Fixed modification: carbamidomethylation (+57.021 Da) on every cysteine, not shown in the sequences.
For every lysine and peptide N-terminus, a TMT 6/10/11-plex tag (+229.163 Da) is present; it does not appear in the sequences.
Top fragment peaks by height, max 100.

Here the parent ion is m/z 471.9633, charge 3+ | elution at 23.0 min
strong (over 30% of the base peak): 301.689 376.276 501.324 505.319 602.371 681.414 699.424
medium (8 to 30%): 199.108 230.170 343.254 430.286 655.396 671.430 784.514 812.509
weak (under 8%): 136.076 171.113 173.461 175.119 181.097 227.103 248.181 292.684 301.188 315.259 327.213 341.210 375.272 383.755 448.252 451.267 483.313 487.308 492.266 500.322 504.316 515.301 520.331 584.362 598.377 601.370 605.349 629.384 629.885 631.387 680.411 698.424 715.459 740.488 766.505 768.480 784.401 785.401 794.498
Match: LSAPTIPEK
Confidence: high
Chemical formula: C59[13C]8H114N12[15N]2O18
Theoretical neutral mass: 1412.8645 Da
Share of listed intensity explained: 89%
Protein: Spermatogenesis-associated protein 32 (SPATA32, Q96LK8)
Protein's organism: Homo sapiens
Observed mass: 1412.868 Da
Fragment annotation:
m/z 376.276: y1
m/z 505.319: y2
m/z 602.371: y3
m/z 301.689: y3²⁺
m/z 715.459: y4
m/z 343.254: b1
m/z 430.286: b2
m/z 501.324: b3
m/z 598.377: b4
m/z 699.424: b5
m/z 812.509: b6
m/z 487.308: y2-H2O
m/z 584.362: y3-H2O
m/z 292.684: y3-H2O²⁺
m/z 698.424: y4-NH3
m/z 483.313: b3-H2O
m/z 681.414: b5-H2O
m/z 794.498: b6-H2O
m/z 315.259: a1
m/z 671.430: a5
m/z 784.514: a6
m/z 171.113: int(PT-CO)
m/z 181.097: int(PT-H2O)
m/z 199.108: int(PT)
m/z 227.103: int(PE)
m/z 230.170: intact tag

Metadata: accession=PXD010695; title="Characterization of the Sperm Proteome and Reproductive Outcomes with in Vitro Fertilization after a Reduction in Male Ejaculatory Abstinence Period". The sample was sourced from Homo sapiens. Experimental condition: material: sperm from semen; clinical group: normal. Digestion of the proteins employed trypsin. Mass spectrometer: Orbitrap Fusion. Fragmentation method: HCD.